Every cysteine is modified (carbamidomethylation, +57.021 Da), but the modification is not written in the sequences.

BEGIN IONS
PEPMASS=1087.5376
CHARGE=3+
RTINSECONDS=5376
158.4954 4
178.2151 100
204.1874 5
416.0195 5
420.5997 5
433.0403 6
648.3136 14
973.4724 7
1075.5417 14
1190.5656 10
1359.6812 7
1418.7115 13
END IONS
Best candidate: RDNYVPEVSALDQEIIEVDPDTK[+114.0429]EMLK
How sure: about even, 55%
Alternatives: none of these (about even, 45%)
Precursor neutral mass: 3259.591 Da
Annotated peaks: 648.3136: b5 | 973.4724: b8 | 1075.5417: y8 | 1190.5656: y9

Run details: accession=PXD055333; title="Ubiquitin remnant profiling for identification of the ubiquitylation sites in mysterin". The biological material was derived from Homo sapiens. Sample conditions: strain: HEK293T; material: cells; genotype: mysterin RING finger mutant (H4014N) overexpression; extract: K-ε-GG ubiquitin remnant peptide enrichment. The sample was digested using trypsin. Fragmentation by HCD; spectra measured on Orbitrap Fusion Lumos.